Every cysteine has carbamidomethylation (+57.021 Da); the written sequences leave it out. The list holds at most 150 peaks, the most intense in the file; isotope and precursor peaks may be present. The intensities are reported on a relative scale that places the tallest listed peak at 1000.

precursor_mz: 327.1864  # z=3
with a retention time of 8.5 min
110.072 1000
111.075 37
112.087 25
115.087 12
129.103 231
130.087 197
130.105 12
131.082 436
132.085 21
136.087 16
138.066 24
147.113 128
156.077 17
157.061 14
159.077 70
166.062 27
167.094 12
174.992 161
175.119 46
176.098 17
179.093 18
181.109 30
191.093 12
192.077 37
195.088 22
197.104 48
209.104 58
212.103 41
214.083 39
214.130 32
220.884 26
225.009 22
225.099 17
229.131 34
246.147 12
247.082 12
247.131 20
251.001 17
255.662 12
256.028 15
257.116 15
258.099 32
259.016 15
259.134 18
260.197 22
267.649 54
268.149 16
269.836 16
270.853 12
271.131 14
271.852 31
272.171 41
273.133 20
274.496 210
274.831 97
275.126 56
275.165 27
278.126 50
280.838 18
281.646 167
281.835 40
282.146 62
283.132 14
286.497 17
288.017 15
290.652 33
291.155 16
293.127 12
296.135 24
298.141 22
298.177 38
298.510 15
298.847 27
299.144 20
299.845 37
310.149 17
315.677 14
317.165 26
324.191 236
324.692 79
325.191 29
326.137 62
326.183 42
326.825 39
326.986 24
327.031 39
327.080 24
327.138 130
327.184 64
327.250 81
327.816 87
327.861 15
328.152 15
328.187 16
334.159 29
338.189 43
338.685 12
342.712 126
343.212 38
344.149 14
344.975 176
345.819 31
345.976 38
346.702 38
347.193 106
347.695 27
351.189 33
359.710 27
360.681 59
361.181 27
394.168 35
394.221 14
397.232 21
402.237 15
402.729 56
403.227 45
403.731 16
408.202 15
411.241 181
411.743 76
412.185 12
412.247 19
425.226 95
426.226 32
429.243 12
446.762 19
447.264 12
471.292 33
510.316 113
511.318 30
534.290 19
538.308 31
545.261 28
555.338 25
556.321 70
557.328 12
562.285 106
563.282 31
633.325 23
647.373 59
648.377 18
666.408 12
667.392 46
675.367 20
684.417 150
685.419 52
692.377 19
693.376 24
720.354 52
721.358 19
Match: SAHGRPNIK
Estimated confidence: 0.99
PTMs: none | Chemical formula: C41H70N16O12 | Calculated mass: 978.5359 Da | Precursor mass error: +1.5 ppm | Matched intensity: 52% | Bonds covered: 6 of 8 | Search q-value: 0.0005 | Peptide ends: one end was not made by the enzyme
Interpreted peaks:
- imm. H, 110.072
- imm. H iso1, 111.075
- imm. R-NH3, 112.087
- y1-H2O, 129.103
- y1-NH3, 130.087
- y1-H2O iso1, 130.105
- a2, 131.082
- a2 iso1, 132.085
- y1, 147.113
- b2, 159.077
- int HG-CO, 167.094
- int AH-CO, 181.109
- int HG, 195.088
- int AH, 209.104
- int PN, 212.103
- int GR, 214.130
- y2, 260.197
- y7+++, 274.496
- y7+++ iso1, 274.831
- y7+++ iso2, 275.165
- b3-H2O, 278.126
- b3, 296.135
- y8+++, 298.177
- y8+++ iso1, 298.510
- parent+++, 327.184
- y6++, 342.712
- y6++ iso1, 343.212
- int HGR, 351.189
- b7++, 360.681
- b7++ iso1, 361.181
- y7-NH3++, 402.729
- y7-NH3++ iso1, 403.227
- y7-NH3++ iso2, 403.731
- y7++, 411.241
- y7++ iso1, 411.743
- y7++ iso2, 412.247
- int GRPN, 425.226
- int GRPN iso1, 426.226
- y8++, 446.762
- y8++ iso1, 447.264
- y4, 471.292
- y6-NH3, 667.392
- y6, 684.417
- y6 iso1, 685.419
- b7, 720.354
- b7 iso1, 721.358

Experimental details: The peptides result from digestion with trypsin. Acquisition: HCD on Q Exactive HF.